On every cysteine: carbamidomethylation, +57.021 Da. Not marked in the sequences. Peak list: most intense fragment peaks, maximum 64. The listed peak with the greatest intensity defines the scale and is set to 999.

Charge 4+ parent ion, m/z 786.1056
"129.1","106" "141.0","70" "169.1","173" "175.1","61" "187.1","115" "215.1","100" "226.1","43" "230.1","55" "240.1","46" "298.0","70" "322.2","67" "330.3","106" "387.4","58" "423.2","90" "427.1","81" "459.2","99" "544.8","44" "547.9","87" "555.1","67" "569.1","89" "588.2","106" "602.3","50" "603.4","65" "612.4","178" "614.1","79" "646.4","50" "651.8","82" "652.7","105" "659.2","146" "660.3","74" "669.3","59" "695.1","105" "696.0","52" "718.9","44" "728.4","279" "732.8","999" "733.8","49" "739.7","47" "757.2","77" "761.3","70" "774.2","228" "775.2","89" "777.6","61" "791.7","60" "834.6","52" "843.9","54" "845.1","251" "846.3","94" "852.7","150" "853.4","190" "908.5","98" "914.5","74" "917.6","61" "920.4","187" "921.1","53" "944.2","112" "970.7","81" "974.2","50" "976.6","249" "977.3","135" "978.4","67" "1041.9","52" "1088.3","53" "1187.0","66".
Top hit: VDPAEEKPQWKEPESSTDNEADAEHFR (very strong, 99%)
Modifications: none
Calculated mass: 3140.3959 Da
Share of listed intensity explained: 47%
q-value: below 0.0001
Observed mass: 3140.393 Da
Stretches of unproven order: V1-D2, E5-K7, P8-K11, P13-E14
Fragment matches:
175.1  y1
187.1  a2
215.1  b2
230.1  y3^2
322.2  y2
330.3  y5^2
423.2  y7^2
459.2  y3
544.8  y9^2
569.1  y15^3
588.2  y4
602.3  y10^2
652.7  y11^2
659.2  y5
660.3  y5 isotope
739.7  y13^2
757.2  y6-17
774.2  y6
775.2  y6 isotope
791.7  y20^3
845.1  y7
846.3  y7 isotope
853.4  y15^2
908.5  y16-18^2
917.6  y16^2
920.4  y23^3
944.2  y24^3
974.2  y8
976.6  y25^3 or b9-18
1088.3  y9
1187.0  y20^2

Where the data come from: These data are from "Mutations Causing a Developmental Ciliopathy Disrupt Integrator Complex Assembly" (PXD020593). Species listed for the study: Drosophila melanogaster and Homo sapiens. The digesting enzyme was trypsin. Instrument of acquisition: Orbitrap Fusion. Fragment masses are of low resolution, good to about 0.5 m/z.